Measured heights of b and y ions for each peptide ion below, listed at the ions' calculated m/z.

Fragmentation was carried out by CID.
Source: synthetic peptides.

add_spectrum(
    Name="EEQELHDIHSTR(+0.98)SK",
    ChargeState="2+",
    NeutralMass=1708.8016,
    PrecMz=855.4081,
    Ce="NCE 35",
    mass=[387.151, 391.230, 415.230, 472.743, 492.278, 497.727, 516.194, 541.273, 566.257, 579.310, 597.815, 609.773, 629.278, 660.297, 662.336, 716.369, 726.365, 738.839, 766.337, 782.355, 790.887, 829.453, 881.364, 944.480, 994.448, 1081.538, 1131.506, 1194.623, 1218.539, 1319.586, 1323.665, 1476.671],
    int=[7, 11, 1, 2, 12, 31, 16, 6, 3, 46, 11, 13, 27, 21, 11, 67, 39, 38, 65, 35, 50, 97, 87, 70, 86, 100, 75, 35, 22, 14, 5, 7],
    annotation=["b3", "y3", "y7^2", "y8^2", "y4", "b8^2", "b4", "y9^2", "b9^2", "y5", "y10^2", "b10^2", "b5", "b11^2", "y11^2", "y6", "y12^2", "b12^2", "b6", "b13^2", "y13^2", "y7", "b7", "y8", "b8", "y9", "b9", "y10", "b10", "b11", "y11", "b12"]
)

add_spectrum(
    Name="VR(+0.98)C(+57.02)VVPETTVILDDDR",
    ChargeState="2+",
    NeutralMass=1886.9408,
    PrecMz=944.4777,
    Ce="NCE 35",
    mass=[417.191, 516.260, 520.200, 571.797, 615.328, 633.284, 746.368, 816.401, 845.436, 1047.532, 1142.587, 1255.672, 1273.627, 1368.755, 1372.695, 1471.764, 1631.795],
    int=[2, 3, 3, 4, 10, 5, 7, 1, 2, 2, 2, 5, 100, 2, 13, 3, 8],
    annotation=["b3", "b4", "y4", "b10^2", "b5", "y5", "y6", "y14^2", "y7", "y9", "b10", "b11", "y11", "b12", "y12", "y13", "y14"]
)

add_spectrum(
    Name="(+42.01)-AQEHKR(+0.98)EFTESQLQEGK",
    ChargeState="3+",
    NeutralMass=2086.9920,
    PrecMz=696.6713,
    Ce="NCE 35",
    mass=[204.134, 231.121, 242.114, 287.663, 318.659, 333.177, 351.693, 371.156, 395.209, 397.201, 459.730, 461.235, 508.215, 510.254, 535.257, 574.320, 583.788, 636.310, 648.309, 650.302, 702.378, 726.852, 757.847, 789.410, 790.899, 793.395, 814.389, 859.429, 878.418, 918.453, 922.438, 923.950, 942.940, 971.451, 987.979, 1019.500, 1069.506, 1166.569, 1170.554, 1295.611, 1299.596],
    int=[10, 2, 4, 3, 2, 21, 2, 7, 1, 4, 11, 34, 7, 6, 30, 47, 16, 23, 17, 36, 9, 3, 32, 100, 49, 21, 21, 27, 19, 65, 26, 11, 28, 11, 6, 56, 7, 16, 6, 14, 6],
    annotation=["y2", "y4^2", "b2", "y5^2", "b5^2", "y3", "y6^2", "b3", "y7^2", "b6^2", "y8^2", "y4", "b4", "y9^2", "b8^2", "y5", "y10^2", "b5", "y11^2", "b10^2", "y6", "y12^2", "b12^2", "y7", "y13^2", "b6", "b13^2", "y14^2", "b14^2", "y8", "b7", "y15^2", "b15^2", "b16^2", "y16^2", "y9", "b8", "y10", "b9", "y11", "b10"]
)

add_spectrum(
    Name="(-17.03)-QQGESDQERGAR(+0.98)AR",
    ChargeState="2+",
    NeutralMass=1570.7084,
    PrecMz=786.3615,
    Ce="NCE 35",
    mass=[240.098, 246.156, 403.241, 408.725, 426.162, 472.755, 474.278, 513.194, 521.215, 530.268, 531.300, 573.784, 628.221, 666.816, 687.401, 699.306, 756.279, 885.322, 1041.423, 1098.445, 1169.482, 1326.567, 1397.604],
    int=[3, 24, 2, 3, 5, 97, 2, 5, 3, 12, 11, 56, 4, 7, 13, 6, 100, 6, 19, 5, 6, 4, 15],
    annotation=["b2", "y2", "y3", "y7^2", "b4", "y8^2", "y4", "b5", "b9^2", "y9^2", "y5", "y10^2", "b6", "y12^2", "y6", "b13^2", "b7", "b8", "b9", "b10", "b11", "b12", "b13"]
)